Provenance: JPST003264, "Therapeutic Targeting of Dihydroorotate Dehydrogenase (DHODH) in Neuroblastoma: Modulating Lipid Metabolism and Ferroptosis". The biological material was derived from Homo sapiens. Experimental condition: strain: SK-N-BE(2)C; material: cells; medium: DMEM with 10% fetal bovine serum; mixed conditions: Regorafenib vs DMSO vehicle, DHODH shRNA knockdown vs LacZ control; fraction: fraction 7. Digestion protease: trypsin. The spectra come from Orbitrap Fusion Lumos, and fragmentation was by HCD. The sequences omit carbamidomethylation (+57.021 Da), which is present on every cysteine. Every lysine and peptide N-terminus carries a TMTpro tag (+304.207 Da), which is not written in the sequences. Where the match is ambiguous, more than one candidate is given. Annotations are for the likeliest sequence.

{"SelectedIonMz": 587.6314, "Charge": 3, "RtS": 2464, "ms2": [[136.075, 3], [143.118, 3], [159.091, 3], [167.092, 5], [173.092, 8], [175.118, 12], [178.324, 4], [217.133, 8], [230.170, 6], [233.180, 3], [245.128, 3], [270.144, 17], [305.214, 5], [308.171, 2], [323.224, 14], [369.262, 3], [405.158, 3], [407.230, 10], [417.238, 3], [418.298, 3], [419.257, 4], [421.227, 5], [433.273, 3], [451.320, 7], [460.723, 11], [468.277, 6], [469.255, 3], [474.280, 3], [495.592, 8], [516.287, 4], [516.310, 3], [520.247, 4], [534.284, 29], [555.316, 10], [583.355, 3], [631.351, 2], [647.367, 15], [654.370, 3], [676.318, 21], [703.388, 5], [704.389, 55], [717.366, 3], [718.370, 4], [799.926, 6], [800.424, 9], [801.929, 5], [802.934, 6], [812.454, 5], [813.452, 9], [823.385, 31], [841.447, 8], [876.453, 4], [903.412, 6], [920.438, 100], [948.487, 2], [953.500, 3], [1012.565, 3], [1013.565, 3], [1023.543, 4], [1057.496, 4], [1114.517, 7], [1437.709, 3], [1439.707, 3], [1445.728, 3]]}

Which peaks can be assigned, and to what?
175.12 is y1, 217.13 is internal-PF-28, 245.13 is internal-PF, 305.21 is tag ion, 308.17 is internal-LGH, 405.16 is internal-PFC, 419.26 is b1, 421.23 is b5^2+, 460.72 is y7^2+, 516.29 is y4, 534.28 is b2, 647.37 is b3, 676.32 is y5, 704.39 is b4, 813.45 is a5, 823.39 is y6, 841.45 is b5, 903.41 is y7-17, 920.44 is y7, 1057.50 is y8, 1114.52 is y9

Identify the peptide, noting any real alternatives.
NDLGHPFCNNLR
Probability correct: 0.99

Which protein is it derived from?
Glycogen debranching enzyme (AGL, P35573), residues 950 to 961.